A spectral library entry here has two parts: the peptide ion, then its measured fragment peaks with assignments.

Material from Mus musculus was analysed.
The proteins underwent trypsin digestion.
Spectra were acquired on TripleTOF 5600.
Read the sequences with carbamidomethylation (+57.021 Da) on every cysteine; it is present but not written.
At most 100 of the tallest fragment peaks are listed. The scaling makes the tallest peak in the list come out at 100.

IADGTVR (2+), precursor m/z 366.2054
157.139	11	?
185.138	16	?
274.153	22	?
284.149	5	?
303.226	5	?
315.203	4	?
317.225	5	?
349.177	9	?
356.706	4	?
357.183	7	b4
432.262	13	y4
450.232	13	?
457.244	4	?
460.229	4	?
503.301	7	?
504.348	4	?
519.260	8	?
529.258	7	?
547.287	100	y5
548.297	5	?
574.332	4	?
618.323	44	y6
632.330	7	?
Probability correct: 0.98